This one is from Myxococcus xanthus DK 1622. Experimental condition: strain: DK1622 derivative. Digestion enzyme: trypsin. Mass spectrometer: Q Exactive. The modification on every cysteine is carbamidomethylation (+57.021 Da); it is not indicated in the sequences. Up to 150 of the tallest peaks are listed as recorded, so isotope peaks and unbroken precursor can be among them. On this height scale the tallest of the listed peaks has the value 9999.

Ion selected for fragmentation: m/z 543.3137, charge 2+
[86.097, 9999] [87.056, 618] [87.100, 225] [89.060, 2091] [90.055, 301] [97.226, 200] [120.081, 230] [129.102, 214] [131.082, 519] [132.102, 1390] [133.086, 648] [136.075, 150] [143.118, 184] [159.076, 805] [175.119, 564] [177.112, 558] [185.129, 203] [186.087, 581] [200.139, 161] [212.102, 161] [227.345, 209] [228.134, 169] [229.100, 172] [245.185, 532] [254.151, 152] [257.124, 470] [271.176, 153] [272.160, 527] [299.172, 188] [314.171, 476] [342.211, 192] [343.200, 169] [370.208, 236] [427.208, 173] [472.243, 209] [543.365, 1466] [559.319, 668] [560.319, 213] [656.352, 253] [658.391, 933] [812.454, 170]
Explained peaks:
m/z 132.102: y1
m/z 245.185: y2
m/z 159.076: b2
m/z 272.160: b3
m/z 343.200: b4
m/z 472.243: b5
m/z 656.352: b7
m/z 254.151: b3-H2O
m/z 131.082: a2
m/z 185.129: int AL
m/z 186.087: int AN
m/z 200.139: int NL-CO
m/z 228.134: int NL
m/z 257.124: int AAN
m/z 299.172: int ANL
m/z 314.171: int LAE
m/z 370.208: int LAAN
m/z 86.097: L/I immonium
m/z 87.056: N immonium
m/z 87.100: L/I immonium isotope
Putative peptide: SALAELAANLL
Probability: 99%
Not ruled out: none found
PTMs: none
Chemical formula: C48H84N12O16
Monoisotopic mass: 1084.6128 Da
Mass error: +0.0 ppm
Intensity explained: 65%
Cleavages seen: 7 of 10
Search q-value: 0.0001
Protein: PhoH family protein (MXAN_3188, Q1D7I4)
Location: 429-439
Species: Myxococcus xanthus
Observed mass: 1084.613 Da
Residues whose order the peaks leave open: S1-A2, L6-A7, A8-N9